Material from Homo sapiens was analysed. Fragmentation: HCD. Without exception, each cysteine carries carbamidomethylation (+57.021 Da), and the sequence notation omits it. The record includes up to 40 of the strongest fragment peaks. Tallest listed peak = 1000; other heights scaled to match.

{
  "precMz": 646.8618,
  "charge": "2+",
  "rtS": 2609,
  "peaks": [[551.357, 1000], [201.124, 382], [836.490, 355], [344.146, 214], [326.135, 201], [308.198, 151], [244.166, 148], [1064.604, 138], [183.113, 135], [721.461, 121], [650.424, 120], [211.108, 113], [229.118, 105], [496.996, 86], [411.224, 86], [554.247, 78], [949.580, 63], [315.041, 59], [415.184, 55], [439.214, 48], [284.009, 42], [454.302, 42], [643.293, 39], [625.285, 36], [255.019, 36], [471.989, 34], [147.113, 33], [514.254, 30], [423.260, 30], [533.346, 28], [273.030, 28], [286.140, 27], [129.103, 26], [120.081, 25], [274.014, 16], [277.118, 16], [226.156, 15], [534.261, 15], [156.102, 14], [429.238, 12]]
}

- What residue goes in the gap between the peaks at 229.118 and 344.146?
  The gap comes to 115.028. The residue that fits is aspartate (D), residue mass 115.027.

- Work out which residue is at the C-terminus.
  K, lysine.

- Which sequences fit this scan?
  1) EVDIDAVPPLPK [99%]

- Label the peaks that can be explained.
  y1-H2O: 129.103
y1: 147.113
a2: 201.124
b2-H2O: 211.108
y2-H2O: 226.156
b2: 229.118
y2: 244.166
DAV internal: 286.140
PPL internal: 308.198
b3-H2O: 326.135
b3: 344.146
DIDA internal: 415.184
y4: 454.302
y5: 551.357
b5-H2O: 554.247
b6-H2O: 625.285
b6: 643.293
y6: 650.424
y7: 721.461
y8: 836.490
y9: 949.580
y10: 1064.604